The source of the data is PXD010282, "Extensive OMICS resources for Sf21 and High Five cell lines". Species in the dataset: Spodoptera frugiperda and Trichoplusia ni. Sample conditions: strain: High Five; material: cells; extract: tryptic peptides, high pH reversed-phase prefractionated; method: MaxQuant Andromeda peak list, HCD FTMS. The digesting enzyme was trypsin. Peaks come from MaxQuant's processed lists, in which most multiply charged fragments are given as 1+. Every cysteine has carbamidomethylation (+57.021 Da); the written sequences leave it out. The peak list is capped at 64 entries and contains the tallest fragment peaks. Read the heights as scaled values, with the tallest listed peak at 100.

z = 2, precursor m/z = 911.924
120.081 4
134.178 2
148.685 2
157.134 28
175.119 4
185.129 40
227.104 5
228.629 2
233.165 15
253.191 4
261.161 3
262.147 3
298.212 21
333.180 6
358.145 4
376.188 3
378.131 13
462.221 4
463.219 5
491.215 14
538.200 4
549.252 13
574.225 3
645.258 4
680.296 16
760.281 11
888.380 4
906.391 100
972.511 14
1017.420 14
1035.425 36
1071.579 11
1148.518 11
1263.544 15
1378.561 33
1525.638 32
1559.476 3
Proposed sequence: ALLFDDIEPEMSEADK
Estimated confidence: confident, 99%
Mods: none | Chemical formula: C79H123N17O30S | Termini: one end was not made by the enzyme | Residues whose order the peaks leave open: A1-L2, P9-E10, A14-K16
Identified fragments: 333.180 (y3+) | 462.221 (y4+) | 549.252 (y5+) | 680.296 (y6+) | 906.391 (y8+) | 1035.425 (y9+) | 1148.518 (y10+) | 1263.544 (y11+) | 1378.561 (y12+) | 1525.638 (y13+) | 185.129 (b2+) | 298.212 (b3+) | 888.380 (y8-H2O+) | 1017.420 (y9-H2O+) | 157.134 (a2+) | 227.104 (int(EP)) | 233.165 (int(LF-CO)) | 261.161 (int(LF)) | 358.145 (int(PEM)) | 376.188 (int(LFD)) | 378.131 (int(FDD)) | 491.215 (int(LFDD)) | 645.258 (int(PEMSEA)) | 120.081 (immonium F)